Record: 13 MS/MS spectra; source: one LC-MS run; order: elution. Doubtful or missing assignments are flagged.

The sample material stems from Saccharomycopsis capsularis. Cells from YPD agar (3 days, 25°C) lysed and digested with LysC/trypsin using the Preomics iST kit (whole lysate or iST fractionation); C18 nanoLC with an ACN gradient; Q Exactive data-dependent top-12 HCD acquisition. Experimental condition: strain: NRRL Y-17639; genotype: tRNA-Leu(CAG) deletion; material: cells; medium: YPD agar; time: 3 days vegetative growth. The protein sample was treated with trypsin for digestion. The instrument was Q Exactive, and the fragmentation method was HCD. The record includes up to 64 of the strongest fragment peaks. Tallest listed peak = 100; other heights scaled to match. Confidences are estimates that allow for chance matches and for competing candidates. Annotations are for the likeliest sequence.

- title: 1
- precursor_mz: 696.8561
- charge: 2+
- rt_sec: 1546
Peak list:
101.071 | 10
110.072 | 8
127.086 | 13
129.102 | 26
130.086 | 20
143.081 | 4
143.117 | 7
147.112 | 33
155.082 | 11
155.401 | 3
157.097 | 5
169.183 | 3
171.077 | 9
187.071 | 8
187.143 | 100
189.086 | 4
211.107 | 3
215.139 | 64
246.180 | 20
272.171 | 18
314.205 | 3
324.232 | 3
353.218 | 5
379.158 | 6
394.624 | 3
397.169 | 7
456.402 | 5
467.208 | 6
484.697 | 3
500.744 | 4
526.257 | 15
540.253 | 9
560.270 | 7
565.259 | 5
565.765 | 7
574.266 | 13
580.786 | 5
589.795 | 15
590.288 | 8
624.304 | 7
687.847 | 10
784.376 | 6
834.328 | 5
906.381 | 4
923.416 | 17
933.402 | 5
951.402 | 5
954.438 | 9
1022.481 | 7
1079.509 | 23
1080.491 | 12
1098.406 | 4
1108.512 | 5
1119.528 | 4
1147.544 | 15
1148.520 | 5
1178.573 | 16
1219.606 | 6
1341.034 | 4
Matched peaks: y1+ +K (147.112), y2+ +V (246.180), y8+ (923.416), y9+ +V (1022.481), y10+ +G (1079.509), y10++ (540.253), y11+ +V (1178.573), y11++ (589.795), b2+ +TL (215.139), b3+ +V (314.205), b11+ (1147.544), b11++ (574.266), y1-H2O+ (129.102), y1-NH3+ (130.086), y4-NH3+ (467.208), y8-NH3+ (906.381), y11-H2O++ (580.786), b4-H2O+ (353.218), b11-H2O++ (565.259), b11-NH3++ (565.765), a2+ (187.143), prec-H2O++ (687.847), internal-VG (157.097), immonium H (110.072)
Assignment: TLVGVSHTNSEVK and a sodium ion in place of a proton (+21.982 Da), position not fixed by the fragments
Confidence in the match: high

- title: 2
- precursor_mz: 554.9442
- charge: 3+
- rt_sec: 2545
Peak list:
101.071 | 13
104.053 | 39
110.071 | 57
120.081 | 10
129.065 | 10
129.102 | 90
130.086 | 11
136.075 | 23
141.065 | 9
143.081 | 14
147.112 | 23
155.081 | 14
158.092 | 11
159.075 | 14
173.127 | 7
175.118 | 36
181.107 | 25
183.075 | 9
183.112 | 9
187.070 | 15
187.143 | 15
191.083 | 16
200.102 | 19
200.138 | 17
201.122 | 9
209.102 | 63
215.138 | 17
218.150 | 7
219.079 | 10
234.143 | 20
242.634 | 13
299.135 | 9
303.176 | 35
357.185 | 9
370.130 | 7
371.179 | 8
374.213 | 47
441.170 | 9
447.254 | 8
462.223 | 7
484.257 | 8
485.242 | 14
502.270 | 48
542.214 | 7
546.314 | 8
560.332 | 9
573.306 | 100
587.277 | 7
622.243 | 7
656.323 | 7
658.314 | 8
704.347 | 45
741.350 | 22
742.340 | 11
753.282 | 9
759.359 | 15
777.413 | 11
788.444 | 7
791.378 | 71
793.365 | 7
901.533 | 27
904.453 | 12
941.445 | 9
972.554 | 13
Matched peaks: y1+ +R (175.118), y3+ +GA (303.176), y4+ +A (374.213), y5+ +Q (502.270), y6+ +A (573.306), y7+ +M (704.347), y8+ +S (791.378), y9+ +L (904.453), b2+ +AK (200.138), b7+ (587.277), b8+ +A (658.314), b9+ +T (759.359), y1-NH3+ (158.092), y4-NH3+ (357.185), y5-NH3+ (485.242), b2-NH3+ (183.112), b9-H2O+ (741.350), b9-H2O++ (371.179), internal-GA (129.065), internal-SA-H2O (141.065), internal-SA (159.075), internal-LS-CO (173.127), internal-TL-CO (187.143), internal-SM-CO (191.083), internal-AQ (200.102), internal-LS (201.122), internal-TL (215.138), internal-SM (219.079), immonium Q (101.071), immonium M (104.053)
Assignment: AKN(deam)GAGSATLSMAQAGAR
Confidence in the match: high
Theoretical neutral mass: 1661.8155 Da | Precursor error: -2.9 ppm | Share of listed intensity explained: 55% | Backbone bonds with an ion: 11 of 17

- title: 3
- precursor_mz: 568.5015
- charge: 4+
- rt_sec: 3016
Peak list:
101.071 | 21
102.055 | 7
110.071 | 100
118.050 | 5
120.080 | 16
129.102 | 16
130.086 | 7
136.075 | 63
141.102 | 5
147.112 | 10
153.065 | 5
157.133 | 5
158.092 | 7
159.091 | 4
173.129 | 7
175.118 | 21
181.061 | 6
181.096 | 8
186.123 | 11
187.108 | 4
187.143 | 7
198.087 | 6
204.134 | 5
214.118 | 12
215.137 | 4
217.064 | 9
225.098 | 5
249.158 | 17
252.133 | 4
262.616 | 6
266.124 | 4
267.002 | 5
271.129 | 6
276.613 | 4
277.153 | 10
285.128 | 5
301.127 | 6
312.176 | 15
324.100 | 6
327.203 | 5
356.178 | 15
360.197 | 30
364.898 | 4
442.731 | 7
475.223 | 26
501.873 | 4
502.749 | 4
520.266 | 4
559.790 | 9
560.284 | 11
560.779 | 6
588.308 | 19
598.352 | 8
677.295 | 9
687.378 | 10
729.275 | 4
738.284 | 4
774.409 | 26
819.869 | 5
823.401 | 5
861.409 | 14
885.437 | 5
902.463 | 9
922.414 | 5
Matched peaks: no ion series assigned
Assignment: unassigned

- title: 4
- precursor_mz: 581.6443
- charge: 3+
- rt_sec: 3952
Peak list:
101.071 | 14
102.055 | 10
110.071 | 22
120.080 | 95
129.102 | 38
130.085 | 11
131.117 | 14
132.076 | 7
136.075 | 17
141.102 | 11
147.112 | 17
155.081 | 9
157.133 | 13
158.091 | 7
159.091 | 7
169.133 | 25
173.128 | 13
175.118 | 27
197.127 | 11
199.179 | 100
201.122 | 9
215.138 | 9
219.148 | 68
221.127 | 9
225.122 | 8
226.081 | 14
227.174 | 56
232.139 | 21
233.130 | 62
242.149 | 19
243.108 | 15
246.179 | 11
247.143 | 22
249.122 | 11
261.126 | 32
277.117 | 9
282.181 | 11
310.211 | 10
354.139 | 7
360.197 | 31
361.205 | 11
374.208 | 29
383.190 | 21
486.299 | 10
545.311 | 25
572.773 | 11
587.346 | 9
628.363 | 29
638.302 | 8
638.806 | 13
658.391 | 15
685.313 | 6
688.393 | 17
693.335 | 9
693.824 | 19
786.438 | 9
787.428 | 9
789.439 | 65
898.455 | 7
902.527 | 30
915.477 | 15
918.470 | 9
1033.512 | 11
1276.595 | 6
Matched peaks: y1+ +R (175.118), y2+ +G (232.139), y3+ +Q (360.197), y4+ +K(cam) (545.311), y5+ +L (658.391), y6+ +M (789.439), y7+ +E (918.470), y8+ +D (1033.512), y10++ +NQ (638.302), b2+ +LL (227.174), y1-NH3+ (158.091), y9-NH3++ (572.773), y11-H2O++ (693.335), y11-NH3++ (693.824), a2+ (199.179), immonium Q (101.071), immonium E (102.055)
Assignment: LLIQNQDEMLK(cam)QGR
Confidence in the match: high
Theoretical neutral mass: 1741.9145 Da | Precursor error: -2.0 ppm | Share of listed intensity explained: 34% | Backbone bonds with an ion: 10 of 13

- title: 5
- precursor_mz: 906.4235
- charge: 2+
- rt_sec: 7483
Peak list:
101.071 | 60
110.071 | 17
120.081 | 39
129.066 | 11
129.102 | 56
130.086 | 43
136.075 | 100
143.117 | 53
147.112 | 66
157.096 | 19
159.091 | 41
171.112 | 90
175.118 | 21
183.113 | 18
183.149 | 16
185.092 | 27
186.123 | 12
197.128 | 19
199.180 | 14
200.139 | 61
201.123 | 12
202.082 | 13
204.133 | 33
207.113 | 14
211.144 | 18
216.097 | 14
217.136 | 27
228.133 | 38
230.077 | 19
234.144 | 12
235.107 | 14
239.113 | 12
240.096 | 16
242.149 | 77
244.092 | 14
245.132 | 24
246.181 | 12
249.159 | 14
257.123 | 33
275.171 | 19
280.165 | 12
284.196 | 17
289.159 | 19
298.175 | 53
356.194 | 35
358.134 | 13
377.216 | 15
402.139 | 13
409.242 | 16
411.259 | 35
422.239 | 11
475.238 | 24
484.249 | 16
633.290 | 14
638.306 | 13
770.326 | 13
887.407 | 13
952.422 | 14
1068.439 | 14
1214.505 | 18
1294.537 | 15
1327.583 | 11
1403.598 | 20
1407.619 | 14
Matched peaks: y1+ +K (147.112), y2+ +V (246.181), y3+ +Y (409.242), y10+ (1294.537), y11+ +I (1407.619), b2+ +GL (171.112), b3+ +A (242.149), b7+ (770.326), b12+ (1403.598), y1-H2O+ (129.102), y1-NH3+ (130.086), a2+ (143.117), internal-NQD (358.134), immonium Q (101.071), immonium Y (136.075)
Assignment: GLAYIDDYLNQDYVK with a sodium ion in place of a proton (+21.982 Da) (unlocalised)
Confidence in the match: high

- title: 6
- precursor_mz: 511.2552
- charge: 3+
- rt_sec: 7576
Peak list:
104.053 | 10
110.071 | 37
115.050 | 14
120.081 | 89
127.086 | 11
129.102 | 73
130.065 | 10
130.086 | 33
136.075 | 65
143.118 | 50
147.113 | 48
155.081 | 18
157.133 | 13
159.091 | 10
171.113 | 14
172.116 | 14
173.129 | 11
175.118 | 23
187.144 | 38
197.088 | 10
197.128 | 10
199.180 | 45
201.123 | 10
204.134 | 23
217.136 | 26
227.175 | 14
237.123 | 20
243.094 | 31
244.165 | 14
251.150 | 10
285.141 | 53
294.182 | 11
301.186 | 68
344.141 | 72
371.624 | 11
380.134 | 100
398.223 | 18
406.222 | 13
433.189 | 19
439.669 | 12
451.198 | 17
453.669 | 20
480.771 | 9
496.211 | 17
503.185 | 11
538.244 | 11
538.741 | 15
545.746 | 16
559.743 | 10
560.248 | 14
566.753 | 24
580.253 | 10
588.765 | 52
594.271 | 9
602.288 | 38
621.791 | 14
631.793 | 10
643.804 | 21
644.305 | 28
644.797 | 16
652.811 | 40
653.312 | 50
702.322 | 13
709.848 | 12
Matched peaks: y1+ +K (147.113), y2+ +G (204.134), y3+ +P (301.186), y10++ (602.288), y11++ +T (652.811), b2+ +GG (115.050), y1-H2O+ (129.102), y1-NH3+ (130.086), y11-H2O++ (643.804), y11-NH3++ (644.305), immonium F (120.081), immonium Y (136.075), y11++ iso1 (653.312)
Assignment: GGLTYNDFLVLPGK with a potassium ion in place of a proton (+37.956 Da) (unlocalised)
Confidence in the match: low

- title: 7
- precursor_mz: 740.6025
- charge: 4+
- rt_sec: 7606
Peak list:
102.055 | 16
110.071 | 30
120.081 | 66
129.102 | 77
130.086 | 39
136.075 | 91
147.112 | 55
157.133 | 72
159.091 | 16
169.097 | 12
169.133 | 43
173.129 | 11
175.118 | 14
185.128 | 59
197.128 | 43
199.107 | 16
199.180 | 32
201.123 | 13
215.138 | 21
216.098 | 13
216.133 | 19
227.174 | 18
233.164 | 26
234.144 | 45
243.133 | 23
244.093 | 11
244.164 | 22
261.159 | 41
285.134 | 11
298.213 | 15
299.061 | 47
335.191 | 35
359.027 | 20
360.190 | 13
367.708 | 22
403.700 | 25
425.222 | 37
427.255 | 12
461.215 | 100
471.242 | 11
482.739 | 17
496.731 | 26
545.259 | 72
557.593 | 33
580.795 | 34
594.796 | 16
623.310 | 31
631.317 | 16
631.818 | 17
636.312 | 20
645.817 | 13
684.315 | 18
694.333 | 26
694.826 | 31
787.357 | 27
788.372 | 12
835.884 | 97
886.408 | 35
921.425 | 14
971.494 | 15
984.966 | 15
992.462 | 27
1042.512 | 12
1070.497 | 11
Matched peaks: y1+ +K (147.112), y2+ +S (234.144), y3+ +T (335.191), y6+ +GYE (684.315), y12++ (694.333), y14++ +GE (787.357), y15++ +P (835.884), y15+++ (557.593), y16++ +T (886.408), b2+ +AL (185.128), b3+ +L (298.213), b4+ +E (427.255), b8+ (921.425), b9+ +A (992.462), y1-H2O+ (129.102), y1-NH3+ (130.086), y2-H2O+ (216.133), a2+ (157.133), immonium E (102.055), immonium Y (136.075)
Assignment: ALLELLDDAPVTPGETRPAYDGYETSK with a calcium ion in place of two protons (+37.947 Da); the site is not settled
Confidence in the match: high

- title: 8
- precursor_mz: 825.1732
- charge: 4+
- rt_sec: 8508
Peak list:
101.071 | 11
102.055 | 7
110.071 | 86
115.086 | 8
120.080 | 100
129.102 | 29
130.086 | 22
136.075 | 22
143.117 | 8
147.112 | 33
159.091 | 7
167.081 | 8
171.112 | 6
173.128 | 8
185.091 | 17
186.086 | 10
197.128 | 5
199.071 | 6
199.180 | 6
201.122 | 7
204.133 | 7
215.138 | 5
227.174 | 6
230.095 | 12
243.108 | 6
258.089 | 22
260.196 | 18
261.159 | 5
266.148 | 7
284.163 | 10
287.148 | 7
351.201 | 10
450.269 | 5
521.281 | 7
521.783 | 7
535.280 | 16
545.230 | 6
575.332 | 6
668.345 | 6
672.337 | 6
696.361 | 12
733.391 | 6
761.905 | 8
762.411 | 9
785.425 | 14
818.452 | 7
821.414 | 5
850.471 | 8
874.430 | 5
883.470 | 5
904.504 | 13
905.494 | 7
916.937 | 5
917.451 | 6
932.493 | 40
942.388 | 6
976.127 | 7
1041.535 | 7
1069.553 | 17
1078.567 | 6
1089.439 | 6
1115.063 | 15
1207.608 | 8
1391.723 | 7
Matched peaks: y1+ +K (147.112), y2+ +L (260.196), y17++ (916.937), y21++ (1115.063), b6+ (672.337), b7+ +L (785.425), b8+ +F (932.493), b9+ +H (1069.553), b9++ (535.280), b13++ (733.391), b14++ +G (761.905), b15++ +L (818.452), y1-H2O+ (129.102), y1-NH3+ (130.086), b2-NH3+ (287.148), b12-NH3++ (668.345), a8+ (904.504), internal-LG-CO (143.117), internal-PS-H2O (167.081), internal-LG (171.112), internal-SI-CO (173.128), internal-PS (185.091), internal-IL-CO (199.180), internal-SI (201.122), internal-IL (227.174), internal-LF (261.159), immonium E (102.055), immonium H (110.071), immonium F (120.080), immonium Y (136.075), b14++ iso1 (762.411)
Assignment: FRAPEALFHPSVLGLESAGIDETTYNSILK with a sodium ion in place of a proton (+21.982 Da) (unlocalised)
Confidence in the match: low

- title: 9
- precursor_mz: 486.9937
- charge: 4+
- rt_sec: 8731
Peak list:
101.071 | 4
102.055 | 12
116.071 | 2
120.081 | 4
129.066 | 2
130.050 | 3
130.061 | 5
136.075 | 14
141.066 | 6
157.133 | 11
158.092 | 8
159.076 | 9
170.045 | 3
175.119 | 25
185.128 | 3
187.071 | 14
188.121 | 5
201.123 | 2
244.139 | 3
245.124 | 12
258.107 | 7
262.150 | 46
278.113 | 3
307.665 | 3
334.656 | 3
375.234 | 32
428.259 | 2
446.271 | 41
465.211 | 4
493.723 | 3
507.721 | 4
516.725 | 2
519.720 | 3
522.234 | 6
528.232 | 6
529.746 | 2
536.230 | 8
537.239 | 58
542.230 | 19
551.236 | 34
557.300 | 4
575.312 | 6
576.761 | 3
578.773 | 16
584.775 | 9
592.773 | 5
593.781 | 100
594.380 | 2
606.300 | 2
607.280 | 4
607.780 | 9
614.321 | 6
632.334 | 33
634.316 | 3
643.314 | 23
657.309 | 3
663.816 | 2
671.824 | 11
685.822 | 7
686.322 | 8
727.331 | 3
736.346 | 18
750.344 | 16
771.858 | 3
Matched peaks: y1+ +R (175.119), y2+ +S (262.150), y3+ +L (375.234), y3++ (188.121), y4+ +A (446.271), y5+ +E (575.312), y10++ (578.773), y11++ +G (607.280), b13++ (685.822), b14++ +E (750.344), y1-NH3+ (158.092), y2-H2O+ (244.139), y2-NH3+ (245.124), y4-H2O+ (428.259), y5-H2O+ (557.300), immonium E (102.055), immonium F (120.081), b13++ iso1 (686.322)
Assignment: GVKRFGSGFAPLDEALSR with a calcium ion in place of two protons (+37.947 Da); the site is not settled
Confidence in the match: low

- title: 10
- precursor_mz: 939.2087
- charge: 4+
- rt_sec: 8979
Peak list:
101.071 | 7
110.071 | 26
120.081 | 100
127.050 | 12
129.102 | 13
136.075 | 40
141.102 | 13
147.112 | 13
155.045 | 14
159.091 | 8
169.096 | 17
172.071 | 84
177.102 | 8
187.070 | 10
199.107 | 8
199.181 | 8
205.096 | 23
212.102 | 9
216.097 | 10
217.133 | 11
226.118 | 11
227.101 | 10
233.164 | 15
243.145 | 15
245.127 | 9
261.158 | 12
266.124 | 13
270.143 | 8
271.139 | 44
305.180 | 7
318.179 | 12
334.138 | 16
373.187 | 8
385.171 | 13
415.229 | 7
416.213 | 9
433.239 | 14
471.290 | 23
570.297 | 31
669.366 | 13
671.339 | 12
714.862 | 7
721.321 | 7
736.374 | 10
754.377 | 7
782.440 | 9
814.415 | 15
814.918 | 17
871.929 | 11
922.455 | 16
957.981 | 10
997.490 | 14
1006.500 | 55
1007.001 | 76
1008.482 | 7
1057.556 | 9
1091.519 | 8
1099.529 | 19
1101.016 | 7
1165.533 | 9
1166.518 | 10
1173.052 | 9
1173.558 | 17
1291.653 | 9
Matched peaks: y1+ +K (147.112), y3+ +GT (305.180), y4+ +Q (433.239), y5+ +H (570.297), y6+ +V (669.366), y14++ (814.415), y15++ +N(deam) (871.929), y16++ +T (922.455), y17++ +A (957.981), y18++ +P (1006.500), y18+++ (671.339), y20++ +GE (1099.529), b2+ +GN (172.071), b3+ +V (271.139), y1-H2O+ (129.102), y4-H2O+ (415.229), y4-NH3+ (416.213), y18-H2O++ (997.490), b2-NH3+ (155.045), b11-H2O+ (1165.533), a3+ (243.145), internal-PA-CO (141.102), internal-PA (169.096), internal-FG-CO (177.102), internal-GE (187.070), internal-EP-CO (199.107), internal-FG (205.096), internal-TN (216.097), internal-EP (227.101), internal-LF-CO (233.164), internal-LF (261.158), internal-QH (266.124), internal-PAT (270.143), internal-LFG (318.179), internal-FGE (334.138), internal-PATN(deam) (385.171), immonium Q (101.071), immonium H (110.071), immonium F (120.081), immonium Y (136.075), y14++ iso1 (814.918), y18++ iso1 (1007.001)
Assignment: GNVFTNYQTGTILFGEPATN(deam)AQHSFFQLVHQGTK
Confidence in the match: moderate
Alternative assignments: GNVFTNYQTGTILFGEPATNAQ(deam)HSFFQLVHQGTK (very low)

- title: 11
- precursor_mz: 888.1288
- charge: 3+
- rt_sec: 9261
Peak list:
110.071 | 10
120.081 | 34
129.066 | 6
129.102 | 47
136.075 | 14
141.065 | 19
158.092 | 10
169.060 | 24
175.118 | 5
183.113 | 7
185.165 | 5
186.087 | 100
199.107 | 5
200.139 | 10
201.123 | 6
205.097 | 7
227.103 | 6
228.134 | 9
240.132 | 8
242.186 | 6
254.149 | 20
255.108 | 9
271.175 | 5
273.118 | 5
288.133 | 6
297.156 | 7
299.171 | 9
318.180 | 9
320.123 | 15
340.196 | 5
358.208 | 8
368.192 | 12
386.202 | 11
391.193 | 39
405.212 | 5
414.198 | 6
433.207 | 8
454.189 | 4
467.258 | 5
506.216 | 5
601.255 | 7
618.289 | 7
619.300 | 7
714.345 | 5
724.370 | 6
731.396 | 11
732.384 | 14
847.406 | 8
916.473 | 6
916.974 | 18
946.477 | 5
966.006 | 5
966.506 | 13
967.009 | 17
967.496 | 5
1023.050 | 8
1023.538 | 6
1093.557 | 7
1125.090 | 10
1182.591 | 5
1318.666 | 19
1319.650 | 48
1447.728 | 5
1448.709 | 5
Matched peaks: y3+ +SRE (391.193), y4+ +N(deam) (506.216), y5+ +I (619.300), y6+ +I (732.384), y7+ +D (847.406), y8+ +V (946.477), y9+ +F (1093.557), y11+ +PE (1319.650), y12+ +K (1447.728), y12++ (724.370), y17++ (916.974), y18++ +V (966.506), y19++ +L (1023.050), y21++ +GF (1125.090), y22++ +D (1182.591), b2+ +AN (186.087), b3+ +I (299.171), b4+ +D (414.198), b6+ +GF (618.289), b19++ (966.006), b2-NH3+ (169.060), b5-NH3+ (454.189), b6-NH3+ (601.255), b7-NH3+ (714.345), a2+ (158.092), a3+ (271.175), a4+ (386.202), internal-GA (129.066), internal-SL-H2O (183.113), internal-PE-CO (199.107), internal-NI-CO (200.139), internal-SL (201.123), internal-GF (205.097), internal-PE (227.103), internal-NI (228.134), internal-LK (242.186), internal-GGAS (273.118), internal-GFL (318.180), internal-DGF (320.123), internal-IDGF (433.207), immonium F (120.081), y18++ iso1 (967.009)
Assignment: ANIDGFLVGGASLKPEFVDIIN(deam)SRE
Confidence in the match: very high
Theoretical neutral mass: 2661.3650 Da | Precursor error: -0.2 ppm | Share of listed intensity explained: 70% | Backbone bonds with an ion: 15 of 24

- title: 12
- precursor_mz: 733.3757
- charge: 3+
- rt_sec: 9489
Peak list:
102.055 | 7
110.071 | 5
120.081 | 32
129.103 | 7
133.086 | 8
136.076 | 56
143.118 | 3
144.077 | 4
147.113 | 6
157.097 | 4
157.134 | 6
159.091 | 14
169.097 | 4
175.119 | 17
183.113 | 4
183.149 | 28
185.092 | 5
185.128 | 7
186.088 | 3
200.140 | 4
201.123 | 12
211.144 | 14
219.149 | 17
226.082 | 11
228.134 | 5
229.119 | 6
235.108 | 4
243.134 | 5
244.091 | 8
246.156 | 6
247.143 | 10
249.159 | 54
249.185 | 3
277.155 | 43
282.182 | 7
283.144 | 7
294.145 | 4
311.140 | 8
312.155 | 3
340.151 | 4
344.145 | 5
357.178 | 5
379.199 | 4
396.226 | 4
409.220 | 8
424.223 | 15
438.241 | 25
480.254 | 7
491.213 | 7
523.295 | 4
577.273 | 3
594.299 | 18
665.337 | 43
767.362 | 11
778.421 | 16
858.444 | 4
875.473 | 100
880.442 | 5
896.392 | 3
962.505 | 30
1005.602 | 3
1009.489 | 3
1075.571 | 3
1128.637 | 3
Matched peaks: y1+ +R (175.119), y2+ +A (246.156), y3+ +Y (409.220), y4+ +A (480.254), y5+ +N (594.299), y6+ +A (665.337), y7+ +L (778.421), y8+ +P (875.473), y8++ (438.241), y9+ +S (962.505), b2+ +IY (277.155), b3+ +F (424.223), b4+ +V (523.295), b6+ +Q(deam)D (767.362), b7+ +I (880.442), b8+ +E (1009.489), y5-NH3+ (577.273), y8-NH3+ (858.444), a2+ (249.159), a3+ (396.226), internal-SP-CO (157.097), internal-LA-CO (157.134), internal-LS-H2O (183.113), internal-PL-CO (183.149), internal-SP (185.092), internal-LA (185.128), internal-AN (186.088), internal-NL-CO (200.140), internal-LS (201.123), internal-PL (211.144), internal-FV-CO (219.149), internal-EN-H2O (226.082), internal-NL (228.134), internal-VQ(deam) (229.119), internal-AY (235.108), internal-IE (243.134), internal-EN (244.091), internal-FV (247.143), internal-PLA (282.182), internal-YF-CO (283.144), internal-YF (311.140), internal-VQ(deam)D (344.145), internal-IEN (357.178), internal-FVQ(deam)D (491.213), immonium E (102.055), immonium F (120.081), immonium Y (136.076)
Assignment: IYFVQ(deam)DIENLSPLANAYAR
Confidence in the match: high
Theoretical neutral mass: 2197.1055 Da | Precursor error: -0.1 ppm | Share of listed intensity explained: 89% | Backbone bonds with an ion: 15 of 18

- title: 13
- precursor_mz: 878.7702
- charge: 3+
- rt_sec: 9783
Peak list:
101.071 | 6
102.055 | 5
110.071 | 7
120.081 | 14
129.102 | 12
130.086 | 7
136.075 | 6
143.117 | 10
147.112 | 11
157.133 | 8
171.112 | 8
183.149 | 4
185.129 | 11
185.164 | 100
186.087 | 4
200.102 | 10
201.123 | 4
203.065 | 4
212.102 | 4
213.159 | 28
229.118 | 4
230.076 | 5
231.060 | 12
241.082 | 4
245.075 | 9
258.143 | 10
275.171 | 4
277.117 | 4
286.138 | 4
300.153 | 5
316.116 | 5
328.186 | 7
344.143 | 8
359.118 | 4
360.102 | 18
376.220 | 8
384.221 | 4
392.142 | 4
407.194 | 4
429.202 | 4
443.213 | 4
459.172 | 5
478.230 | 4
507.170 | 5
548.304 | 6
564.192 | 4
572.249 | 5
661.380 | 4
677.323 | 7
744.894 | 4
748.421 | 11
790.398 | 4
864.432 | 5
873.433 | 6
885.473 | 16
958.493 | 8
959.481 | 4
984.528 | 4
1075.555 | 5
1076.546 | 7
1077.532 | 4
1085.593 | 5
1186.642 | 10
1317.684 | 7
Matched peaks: y1+ +K (147.112), y2+ +Q (275.171), y3+ +T (376.220), y5+ +TA (548.304), y6+ +I (661.380), y7+ +S (748.421), y8+ +H (885.473), y10+ +TV (1085.593), y11+ +T (1186.642), y12+ +M (1317.684), y16++ (873.433), y18++ +GI (958.493), b2+ +VI (213.159), b3+ +N(deam) (328.186), b4+ +D (443.213), b5+ +E (572.249), y1-H2O+ (129.102), y1-NH3+ (130.086), y2-NH3+ (258.143), y16-H2O++ (864.432), a2+ (185.164), internal-GI-CO (143.117), internal-GI (171.112), internal-TV (201.123), internal-N(deam)D-CO (203.065), internal-IN(deam) (229.118), internal-N(deam)D (231.060), internal-DE (245.075), internal-EF (277.117), internal-GIE (300.153), internal-EEG (316.116), internal-IN(deam)D (344.143), internal-N(deam)DE (360.102), internal-DEF (392.142), internal-N(deam)DEF (507.170), immonium Q (101.071), immonium E (102.055), immonium H (110.071), immonium F (120.081)
Assignment: VIN(deam)DEFGIEEGLMTTVHSITATQK
Confidence in the match: very high
Theoretical neutral mass: 2633.2894 Da | Precursor error: -0.3 ppm | Share of listed intensity explained: 76% | Backbone bonds with an ion: 16 of 23